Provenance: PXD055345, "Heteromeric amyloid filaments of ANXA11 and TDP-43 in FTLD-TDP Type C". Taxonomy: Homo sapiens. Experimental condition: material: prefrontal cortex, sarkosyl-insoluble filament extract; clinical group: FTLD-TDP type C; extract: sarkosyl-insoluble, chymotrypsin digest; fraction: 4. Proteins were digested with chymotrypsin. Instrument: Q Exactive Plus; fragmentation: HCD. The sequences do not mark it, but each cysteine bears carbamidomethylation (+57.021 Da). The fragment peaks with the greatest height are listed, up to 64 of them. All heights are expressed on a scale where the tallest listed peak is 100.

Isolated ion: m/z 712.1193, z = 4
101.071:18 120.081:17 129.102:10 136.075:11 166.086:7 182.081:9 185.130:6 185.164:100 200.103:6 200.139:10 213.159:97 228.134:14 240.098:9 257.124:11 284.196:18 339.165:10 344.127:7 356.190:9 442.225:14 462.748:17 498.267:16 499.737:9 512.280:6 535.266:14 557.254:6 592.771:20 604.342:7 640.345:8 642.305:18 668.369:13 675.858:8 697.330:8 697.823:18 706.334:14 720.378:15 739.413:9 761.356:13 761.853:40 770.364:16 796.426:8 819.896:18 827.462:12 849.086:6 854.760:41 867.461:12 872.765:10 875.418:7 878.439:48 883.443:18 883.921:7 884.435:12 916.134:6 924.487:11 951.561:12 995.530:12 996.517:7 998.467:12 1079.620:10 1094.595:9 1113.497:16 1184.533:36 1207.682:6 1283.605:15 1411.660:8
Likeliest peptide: VLAPTRELAQQVQQVADDYGKCSRL - 0.99
PTMs: only the fixed ones
Monoisotopic mass: 2844.4552 Da
Explained intensity: 77%
Bonds covered: 15 of 24
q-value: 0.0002
Organism: Homo sapiens
Observed mass: 2844.448 Da
Stretches of unproven order: P4-A9, G20-K21, C22-L25
Peak labels:
535.266 → y4
720.378 → y6 +GK
883.443 → y7 +Y
442.225 → y7^2+
998.467 → y8 +D
499.737 → y8^2+
1113.497 → y9 +D
557.254 → y9^2+
1184.533 → y10 +A
592.771 → y10^2+
1283.605 → y11 +V
642.305 → y11^2+
1411.660 → y12 +Q
706.334 → y12^2+
770.364 → y13^2+ +Q
819.896 → y14^2+ +V
883.921 → y15^2+ +Q
854.760 → y22^3+
878.439 → y23^3+ +A
916.134 → y24^3+ +L
213.159 → b2 +VL
284.196 → b3 +A
951.561 → b9
1079.620 → b10 +Q
1207.682 → b11 +Q
604.342 → b11^2+
697.330 → y12-H2O^2+
697.823 → y12-NH3^2+
761.356 → y13-H2O^2+
761.853 → y13-NH3^2+
875.418 → y15-NH3^2+
185.164 → a2
185.130 → int(LA)
200.103 → int(AQ)
200.139 → int(QV-CO)
228.134 → int(QV)
257.124 → int(QQ)
356.190 → int(QQV)
668.369 → int(PTRELA)
101.071 → imm. Q
136.075 → imm. Y